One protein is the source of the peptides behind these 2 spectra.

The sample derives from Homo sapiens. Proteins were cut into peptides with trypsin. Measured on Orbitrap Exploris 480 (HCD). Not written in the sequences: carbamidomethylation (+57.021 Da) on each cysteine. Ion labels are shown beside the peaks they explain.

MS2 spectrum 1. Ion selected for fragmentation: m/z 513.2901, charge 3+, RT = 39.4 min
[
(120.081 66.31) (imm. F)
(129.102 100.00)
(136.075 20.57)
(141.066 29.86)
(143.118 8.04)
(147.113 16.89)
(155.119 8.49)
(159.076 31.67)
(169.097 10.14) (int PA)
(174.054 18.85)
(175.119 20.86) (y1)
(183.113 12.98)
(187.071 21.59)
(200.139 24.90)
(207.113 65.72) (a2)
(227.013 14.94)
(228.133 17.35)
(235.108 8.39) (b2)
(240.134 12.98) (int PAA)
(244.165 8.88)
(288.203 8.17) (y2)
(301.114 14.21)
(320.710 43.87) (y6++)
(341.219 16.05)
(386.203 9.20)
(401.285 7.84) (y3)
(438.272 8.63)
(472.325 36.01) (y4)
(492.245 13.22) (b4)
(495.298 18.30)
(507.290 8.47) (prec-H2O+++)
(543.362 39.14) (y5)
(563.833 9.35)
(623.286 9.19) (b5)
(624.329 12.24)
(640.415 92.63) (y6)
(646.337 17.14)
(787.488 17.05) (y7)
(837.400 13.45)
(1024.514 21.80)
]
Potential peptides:
#1 SFKEMKFPAAILR, very high

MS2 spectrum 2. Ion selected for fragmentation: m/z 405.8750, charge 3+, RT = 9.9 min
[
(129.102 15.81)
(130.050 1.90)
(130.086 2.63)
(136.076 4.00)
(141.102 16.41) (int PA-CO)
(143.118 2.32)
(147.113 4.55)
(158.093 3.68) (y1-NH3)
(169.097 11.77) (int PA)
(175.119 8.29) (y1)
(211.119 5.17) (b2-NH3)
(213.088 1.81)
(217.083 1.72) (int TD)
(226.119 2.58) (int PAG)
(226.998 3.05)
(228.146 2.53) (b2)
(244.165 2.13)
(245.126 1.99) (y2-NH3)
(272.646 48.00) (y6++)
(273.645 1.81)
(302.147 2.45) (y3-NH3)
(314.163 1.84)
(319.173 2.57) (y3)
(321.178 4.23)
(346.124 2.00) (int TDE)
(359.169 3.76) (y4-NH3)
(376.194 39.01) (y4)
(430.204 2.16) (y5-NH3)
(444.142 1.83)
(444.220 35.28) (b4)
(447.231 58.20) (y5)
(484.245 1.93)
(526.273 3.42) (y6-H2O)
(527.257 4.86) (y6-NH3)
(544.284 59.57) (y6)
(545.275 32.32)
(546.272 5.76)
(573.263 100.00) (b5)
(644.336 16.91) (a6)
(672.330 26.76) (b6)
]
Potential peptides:
#1 ARTDEVPAGGSR, very high

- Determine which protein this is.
  Probable ATP-dependent RNA helicase DDX41 (DDX41, Q9UJV9).

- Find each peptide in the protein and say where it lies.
  ARTDEVPAGGSR (11-22), SFKEMKFPAAILR (182-194).

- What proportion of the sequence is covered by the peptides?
  Together they cover 25 out of 622 residues (4%).